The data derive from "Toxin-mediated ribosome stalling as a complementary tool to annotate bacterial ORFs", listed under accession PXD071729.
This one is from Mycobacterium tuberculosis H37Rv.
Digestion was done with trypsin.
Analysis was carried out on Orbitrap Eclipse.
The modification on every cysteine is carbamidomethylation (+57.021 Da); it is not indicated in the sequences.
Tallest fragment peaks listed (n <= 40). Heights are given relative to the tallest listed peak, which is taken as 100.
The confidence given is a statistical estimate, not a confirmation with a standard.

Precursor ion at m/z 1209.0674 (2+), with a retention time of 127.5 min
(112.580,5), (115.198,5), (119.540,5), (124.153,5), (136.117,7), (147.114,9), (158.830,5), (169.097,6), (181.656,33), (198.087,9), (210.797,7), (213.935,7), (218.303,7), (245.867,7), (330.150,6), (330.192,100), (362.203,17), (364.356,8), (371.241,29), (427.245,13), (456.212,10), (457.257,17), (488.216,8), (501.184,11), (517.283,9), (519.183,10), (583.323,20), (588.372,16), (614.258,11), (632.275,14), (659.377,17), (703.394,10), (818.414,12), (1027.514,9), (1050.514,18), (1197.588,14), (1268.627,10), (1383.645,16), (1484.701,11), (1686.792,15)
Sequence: GDGSAMLVTTTDAFTMDDLLSGAK - 0.99
Theoretical neutral mass: 2416.1138 Da; Intensity explained: 35%; Backbone bonds with an ion: 13 of 23; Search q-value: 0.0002; Protein: Superoxide dismutase [Cu-Zn] (sodC, P9WGE9); Species: Mycobacterium tuberculosis; Precursor neutral mass: 2416.120 Da
Fragment matches:
(112.580,5) ?, (115.198,5) ?, (119.540,5) ?, (124.153,5) ?, (136.117,7) ?, (147.114,9) y1, (158.830,5) ?, (169.097,6) ?, (181.656,33) ?, (198.087,9) ?, (210.797,7) ?, (213.935,7) ?, (218.303,7) ?, (245.867,7) ?, (330.150,6) ?, (330.192,100) ?, (362.203,17) y4, (364.356,8) ?, (371.241,29) ?, (427.245,13) ?, (456.212,10) ?, (457.257,17) ?, (488.216,8) ?, (501.184,11) b6-H2O, (517.283,9) ?, (519.183,10) b6, (583.323,20) ?, (588.372,16) y6, (614.258,11) b7-H2O, (632.275,14) b7, (659.377,17) ?, (703.394,10) y7, (818.414,12) y8, (1027.514,9) ?, (1050.514,18) y10, (1197.588,14) y11, (1268.627,10) y12, (1383.645,16) y13, (1484.701,11) y14, (1686.792,15) y16